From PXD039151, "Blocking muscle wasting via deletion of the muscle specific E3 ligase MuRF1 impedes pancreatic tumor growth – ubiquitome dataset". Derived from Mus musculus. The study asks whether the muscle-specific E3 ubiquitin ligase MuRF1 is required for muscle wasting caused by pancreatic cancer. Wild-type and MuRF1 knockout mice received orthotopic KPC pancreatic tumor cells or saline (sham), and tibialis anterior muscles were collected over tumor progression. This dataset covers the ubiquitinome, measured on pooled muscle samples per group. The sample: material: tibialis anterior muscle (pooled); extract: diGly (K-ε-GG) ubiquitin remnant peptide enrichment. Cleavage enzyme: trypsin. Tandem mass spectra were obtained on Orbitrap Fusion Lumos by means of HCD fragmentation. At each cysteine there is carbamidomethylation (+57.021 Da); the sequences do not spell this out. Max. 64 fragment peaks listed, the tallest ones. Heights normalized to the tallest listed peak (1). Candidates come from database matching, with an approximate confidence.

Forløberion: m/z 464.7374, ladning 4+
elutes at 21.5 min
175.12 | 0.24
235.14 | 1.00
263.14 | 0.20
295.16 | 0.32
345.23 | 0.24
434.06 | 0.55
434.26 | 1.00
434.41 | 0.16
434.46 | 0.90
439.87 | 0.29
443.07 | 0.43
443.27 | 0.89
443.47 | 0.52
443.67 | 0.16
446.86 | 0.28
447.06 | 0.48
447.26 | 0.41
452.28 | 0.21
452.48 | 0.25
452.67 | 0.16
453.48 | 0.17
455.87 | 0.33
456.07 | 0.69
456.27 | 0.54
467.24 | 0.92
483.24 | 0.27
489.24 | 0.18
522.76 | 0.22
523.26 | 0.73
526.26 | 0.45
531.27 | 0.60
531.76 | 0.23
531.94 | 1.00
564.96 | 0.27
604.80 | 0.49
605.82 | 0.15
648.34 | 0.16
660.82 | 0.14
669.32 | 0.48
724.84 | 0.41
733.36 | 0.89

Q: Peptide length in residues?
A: The peptide is 14 residues long.

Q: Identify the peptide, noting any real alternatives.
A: YVKQEFQSKEERER
ID confidence: confident

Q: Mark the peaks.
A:
y1 175.12
y4 2+ 295.16
y7 2+ 467.24
y8 2+ 531.27
y9 2+ 604.80
y10 2+ 669.32
y11 2+ 733.36
y11 3+ 489.24
y12 3+ 531.94
y13 3+ 564.96
b2 263.14
b5 648.34
y8-NH3 2+ 522.76
y10-NH3 2+ 660.82
y11-NH3 2+ 724.84
a2 235.14